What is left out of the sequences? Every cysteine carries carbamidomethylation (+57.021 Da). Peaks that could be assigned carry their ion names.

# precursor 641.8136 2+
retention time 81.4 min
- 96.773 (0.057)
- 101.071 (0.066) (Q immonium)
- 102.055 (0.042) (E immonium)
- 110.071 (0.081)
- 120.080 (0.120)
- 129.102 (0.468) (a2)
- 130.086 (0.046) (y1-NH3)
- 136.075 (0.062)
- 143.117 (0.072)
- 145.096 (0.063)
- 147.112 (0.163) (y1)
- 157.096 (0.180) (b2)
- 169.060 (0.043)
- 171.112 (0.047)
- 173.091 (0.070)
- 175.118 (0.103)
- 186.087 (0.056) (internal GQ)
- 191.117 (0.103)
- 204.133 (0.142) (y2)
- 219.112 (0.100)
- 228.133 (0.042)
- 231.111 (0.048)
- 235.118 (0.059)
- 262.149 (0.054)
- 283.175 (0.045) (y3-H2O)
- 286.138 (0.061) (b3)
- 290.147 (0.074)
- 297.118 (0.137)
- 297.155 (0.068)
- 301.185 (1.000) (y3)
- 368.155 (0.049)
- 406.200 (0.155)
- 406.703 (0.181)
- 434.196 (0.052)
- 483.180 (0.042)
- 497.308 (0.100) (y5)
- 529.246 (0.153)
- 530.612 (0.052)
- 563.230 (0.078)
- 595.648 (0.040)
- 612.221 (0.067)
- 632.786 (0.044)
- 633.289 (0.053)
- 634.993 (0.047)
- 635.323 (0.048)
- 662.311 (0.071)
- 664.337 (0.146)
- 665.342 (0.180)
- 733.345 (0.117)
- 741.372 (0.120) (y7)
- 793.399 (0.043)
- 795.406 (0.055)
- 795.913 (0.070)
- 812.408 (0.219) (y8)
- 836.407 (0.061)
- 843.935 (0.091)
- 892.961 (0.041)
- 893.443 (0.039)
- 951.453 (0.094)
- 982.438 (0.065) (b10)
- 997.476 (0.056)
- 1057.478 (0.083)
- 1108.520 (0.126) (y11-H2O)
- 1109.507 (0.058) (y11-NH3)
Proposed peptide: GVT(fo)GQADEPVPGK [good, 90%]
Mods: formylation on T3
Molecular formula: C54H87N15O21
Calculated mass: 1281.6201 Da
Precursor mass error: -5.8 ppm
Observed mass: 1281.613 Da
Residues whose order the peaks leave open: G1-V2, G4-Q5, D7-E8, P9-V10

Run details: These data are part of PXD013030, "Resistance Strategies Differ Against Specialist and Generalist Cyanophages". The sample: organism: Synechococcus; treatment: cyanophage infection. Digestion of the proteins employed trypsin. Precursors were fragmented using HCD; instrument: Q Exactive.